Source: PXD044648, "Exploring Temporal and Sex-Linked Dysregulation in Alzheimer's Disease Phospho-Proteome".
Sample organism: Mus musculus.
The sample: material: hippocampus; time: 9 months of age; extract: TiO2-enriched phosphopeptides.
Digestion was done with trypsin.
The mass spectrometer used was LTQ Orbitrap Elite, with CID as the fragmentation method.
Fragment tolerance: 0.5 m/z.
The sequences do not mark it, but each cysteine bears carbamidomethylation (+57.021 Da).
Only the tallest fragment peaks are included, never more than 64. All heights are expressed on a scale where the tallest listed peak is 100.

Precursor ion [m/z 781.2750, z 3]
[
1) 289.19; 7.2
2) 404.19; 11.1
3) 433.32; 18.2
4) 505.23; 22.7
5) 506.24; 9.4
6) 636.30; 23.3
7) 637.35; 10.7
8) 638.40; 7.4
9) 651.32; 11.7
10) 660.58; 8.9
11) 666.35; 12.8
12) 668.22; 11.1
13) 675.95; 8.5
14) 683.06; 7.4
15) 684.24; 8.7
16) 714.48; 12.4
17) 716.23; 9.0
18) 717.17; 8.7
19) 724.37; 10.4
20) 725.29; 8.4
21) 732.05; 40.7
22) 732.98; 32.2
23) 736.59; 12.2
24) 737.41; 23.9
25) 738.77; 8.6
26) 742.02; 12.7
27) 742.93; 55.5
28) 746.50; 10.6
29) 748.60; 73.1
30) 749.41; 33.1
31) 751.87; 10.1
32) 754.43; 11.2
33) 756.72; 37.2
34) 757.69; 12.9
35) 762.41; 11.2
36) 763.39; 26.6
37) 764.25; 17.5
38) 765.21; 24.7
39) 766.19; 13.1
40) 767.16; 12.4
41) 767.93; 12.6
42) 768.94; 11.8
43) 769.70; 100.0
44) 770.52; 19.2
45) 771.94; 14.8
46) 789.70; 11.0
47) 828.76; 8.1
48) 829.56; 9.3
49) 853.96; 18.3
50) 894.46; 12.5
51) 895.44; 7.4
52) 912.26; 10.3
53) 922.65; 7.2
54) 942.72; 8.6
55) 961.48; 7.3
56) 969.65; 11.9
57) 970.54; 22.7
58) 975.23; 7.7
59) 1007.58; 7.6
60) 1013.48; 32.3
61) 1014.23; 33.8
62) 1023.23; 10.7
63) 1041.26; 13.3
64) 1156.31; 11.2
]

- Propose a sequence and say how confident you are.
  QGS(ph)WEDEEDYEEEMTDNR
Reliability: 0.99

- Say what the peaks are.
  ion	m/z
y(2)	289.19
y(3)	404.19
y(4)	505.23
y(4) iso1	506.24
y(5)	636.30
y(5) iso1	637.35
y(10)²⁺ or b(10)-H2O²⁺	651.32
b(10)²⁺	660.58
b(5)	668.22
b(11)-H3PO4²⁺	675.95
parent-H3PO4³⁺	748.60
y(6) or b(6)-H2O	765.21
b(13)²⁺	853.96
y(7)	894.46
y(7) iso1	895.44
b(7)	912.26
b(15)²⁺	969.65
y(8) or b(8)-H2O	1023.23
b(8)	1041.26
b(9)	1156.31